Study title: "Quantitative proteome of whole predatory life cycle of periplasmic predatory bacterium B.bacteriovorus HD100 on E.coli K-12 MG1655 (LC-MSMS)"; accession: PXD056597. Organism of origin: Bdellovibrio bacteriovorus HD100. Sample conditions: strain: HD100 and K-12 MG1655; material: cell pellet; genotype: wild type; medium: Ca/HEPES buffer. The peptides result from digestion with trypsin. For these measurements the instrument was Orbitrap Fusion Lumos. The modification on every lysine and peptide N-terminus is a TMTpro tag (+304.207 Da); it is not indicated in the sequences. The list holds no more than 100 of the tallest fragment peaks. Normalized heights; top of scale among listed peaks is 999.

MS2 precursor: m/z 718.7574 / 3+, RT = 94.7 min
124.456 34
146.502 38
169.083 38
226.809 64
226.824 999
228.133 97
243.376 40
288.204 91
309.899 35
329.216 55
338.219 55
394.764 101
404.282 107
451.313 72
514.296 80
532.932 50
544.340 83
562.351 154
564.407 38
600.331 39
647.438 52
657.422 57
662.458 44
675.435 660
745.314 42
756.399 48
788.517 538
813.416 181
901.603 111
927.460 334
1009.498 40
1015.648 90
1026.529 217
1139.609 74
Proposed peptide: VASLIINIVNGGANPELR
Match probability: 0.99
Modified residues: only the fixed ones | Elemental formula: C89[13C]7H165N25[15N]2O28 | Calculated mass: 2153.2493 Da | Matched intensity: 63% | Bond coverage: 12 of 17 | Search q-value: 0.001 | Species: Bdellovibrio bacteriovorus | Measured neutral mass: 2153.250 Da | Stretches of unproven order: A2-S3, G12-N14, P15-E16, L17-R18
Peak identities:
675.435 → b4
788.517 → b5
927.460 → y9
1026.529 → y10
813.416 → y8
562.351 → b3
901.603 → b6
404.282 → b1
228.133 → internal-IN
288.204 → y2
1015.648 → b7
544.340 → b3-H2O
514.296 → y4
1139.609 → y11
657.422 → b4-H2O
647.438 → a4
756.399 → y7
1009.498 → y10-NH3